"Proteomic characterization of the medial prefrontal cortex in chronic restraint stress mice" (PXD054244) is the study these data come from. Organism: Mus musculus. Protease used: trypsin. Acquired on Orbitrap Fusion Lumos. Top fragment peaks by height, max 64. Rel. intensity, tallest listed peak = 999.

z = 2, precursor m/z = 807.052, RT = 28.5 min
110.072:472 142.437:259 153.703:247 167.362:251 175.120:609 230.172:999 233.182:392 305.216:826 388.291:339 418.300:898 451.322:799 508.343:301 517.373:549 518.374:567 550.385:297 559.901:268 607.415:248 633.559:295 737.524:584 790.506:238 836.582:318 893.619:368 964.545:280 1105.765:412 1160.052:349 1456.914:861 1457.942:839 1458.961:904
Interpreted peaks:
305.216 intact tag
451.322 y1
508.343 y2
607.415 y3
737.524 b1
836.582 b2
893.619 b3
1105.765 b5
Top hit: [TMTpro]-K[TMTpro]VGIVGK[TMTpro] (confidence 99%)
Chemical formula: C56[13C]21H136N12[15N]6O17
Monoisotopic mass: 1612.0857 Da
Share of listed intensity explained: 28%
Bonds covered: 6 of 6
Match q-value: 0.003
From protein: Large ribosomal subunit protein eL43 (Rpl37a, P61514)
Protein positions: 7-13
Taxon: Mus musculus
Measured neutral mass: 1612.089 Da